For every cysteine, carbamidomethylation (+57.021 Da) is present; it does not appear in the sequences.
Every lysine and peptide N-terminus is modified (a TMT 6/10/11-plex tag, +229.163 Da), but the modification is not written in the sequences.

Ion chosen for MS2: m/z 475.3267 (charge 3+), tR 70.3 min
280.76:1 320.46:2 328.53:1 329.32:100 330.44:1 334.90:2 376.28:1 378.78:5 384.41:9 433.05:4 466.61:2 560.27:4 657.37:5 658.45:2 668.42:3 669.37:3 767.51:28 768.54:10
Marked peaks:
560.27 y3 +PSK
657.37 y4 +P
329.32 y4(2+)
378.78 y5(2+) +V
668.42 b4
767.51 b5 +V
384.41 b5(2+)
433.05 b6(2+) +P
658.45 y4 M+1
768.54 b5 M+1
ID: LIVLVPPSK [50%]; alternatively LLVLVPPSK [50%]

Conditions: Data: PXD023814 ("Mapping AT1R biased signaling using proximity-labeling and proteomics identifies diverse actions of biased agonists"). The specimen is from Homo sapiens. The enzyme used for digestion was trypsin. Ions fragmented via CID. Fragment m/z values are accurate only to about 0.5.